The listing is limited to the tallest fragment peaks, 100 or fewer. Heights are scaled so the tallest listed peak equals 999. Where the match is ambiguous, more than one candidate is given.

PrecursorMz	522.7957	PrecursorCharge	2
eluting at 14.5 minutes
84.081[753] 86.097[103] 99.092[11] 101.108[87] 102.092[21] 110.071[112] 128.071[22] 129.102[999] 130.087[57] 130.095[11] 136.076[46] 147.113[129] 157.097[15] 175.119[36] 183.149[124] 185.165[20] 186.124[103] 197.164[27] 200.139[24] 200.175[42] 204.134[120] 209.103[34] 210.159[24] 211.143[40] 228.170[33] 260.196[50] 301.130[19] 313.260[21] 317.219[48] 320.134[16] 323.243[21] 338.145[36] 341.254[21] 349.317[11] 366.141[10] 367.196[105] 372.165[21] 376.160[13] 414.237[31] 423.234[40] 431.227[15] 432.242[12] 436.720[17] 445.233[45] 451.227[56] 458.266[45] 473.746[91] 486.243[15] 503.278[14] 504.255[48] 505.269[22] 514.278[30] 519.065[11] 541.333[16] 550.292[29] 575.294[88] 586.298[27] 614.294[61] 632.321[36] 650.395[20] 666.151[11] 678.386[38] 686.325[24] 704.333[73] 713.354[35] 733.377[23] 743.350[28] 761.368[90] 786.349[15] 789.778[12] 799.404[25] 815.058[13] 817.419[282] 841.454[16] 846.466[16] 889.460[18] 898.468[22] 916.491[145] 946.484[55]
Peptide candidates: {"KVIEAHYGK": "firm"}
Modifications: none
Explained intensity: 74%
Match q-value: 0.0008
Neutral mass: 1043.577 Da
Assigned peaks: 84.081: K-NH3 immonium, 86.097: L/I immonium, 101.108: a1, 110.071: H immonium, 129.102: y1-H2O, 130.087: y1-NH3, 136.076: Y immonium, 147.113: y1, 186.124: y2-H2O, 200.175: a2, 204.134: y2, 210.159: b2-H2O, 211.143: b2-NH3, 228.170: b2, 313.260: a3, 320.134: int. EAH-H2O, 323.243: b3-H2O, 338.145: int. EAH, 341.254: b3, 367.196: y3, 372.165: int. AHY, 451.227: int. IEAH, 486.243: y4-H2O, 504.255: y4, 514.278: precursor-NH3++, 541.333: b5, 575.294: y5, 650.395: a6, 678.386: b6, 686.325: y6-H2O, 704.333: y6, 799.404: y7-H2O, 817.419: y7, 841.454: b7, 898.468: b8, 916.491: y8

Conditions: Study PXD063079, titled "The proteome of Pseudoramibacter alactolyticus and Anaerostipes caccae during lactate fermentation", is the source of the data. Species in the dataset: Anaerostipes caccae and Pseudoramibacter alactolyticus. Conditions of this sample: material: cells; time: mid-exponential phase. Proteins were digested with trypsin. Instrument and fragmentation method: Q Exactive, HCD.